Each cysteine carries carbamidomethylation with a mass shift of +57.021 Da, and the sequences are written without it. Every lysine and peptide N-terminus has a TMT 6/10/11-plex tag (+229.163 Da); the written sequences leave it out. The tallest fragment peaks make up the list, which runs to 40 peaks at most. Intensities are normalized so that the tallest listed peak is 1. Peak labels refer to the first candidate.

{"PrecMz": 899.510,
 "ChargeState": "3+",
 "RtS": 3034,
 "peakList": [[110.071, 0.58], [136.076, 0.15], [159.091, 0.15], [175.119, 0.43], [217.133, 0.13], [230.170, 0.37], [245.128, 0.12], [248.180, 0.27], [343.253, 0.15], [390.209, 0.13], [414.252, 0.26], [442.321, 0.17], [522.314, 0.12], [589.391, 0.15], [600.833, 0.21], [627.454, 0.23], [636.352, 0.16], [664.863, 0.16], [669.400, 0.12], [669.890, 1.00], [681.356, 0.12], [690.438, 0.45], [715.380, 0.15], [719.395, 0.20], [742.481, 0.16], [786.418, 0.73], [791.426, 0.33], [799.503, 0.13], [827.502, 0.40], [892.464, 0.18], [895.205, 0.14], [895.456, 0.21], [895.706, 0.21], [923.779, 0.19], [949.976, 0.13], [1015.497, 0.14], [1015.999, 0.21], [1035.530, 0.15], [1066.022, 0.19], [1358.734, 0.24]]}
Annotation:
175.12: y1
627.45: y5
742.48: y6
669.89: y11²⁺
1358.73: b11
1035.53: b17²⁺
786.42: b6-NH3
230.17: whole tag
Candidate peptides:
- TVTTGNLEVVDVRPEDN(deam)LLIIR	60%
Precursor neutral mass: 2695.508 Da

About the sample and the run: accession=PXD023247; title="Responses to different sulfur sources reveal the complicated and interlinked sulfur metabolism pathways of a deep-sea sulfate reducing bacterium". Organism of origin: Oceanidesulfovibrio marinus. The sample: run type: fraction series; strain: CS1; material: cells. Proteins were cut into peptides with trypsin. Acquisition details: instrument Q Exactive Plus, fragmentation HCD.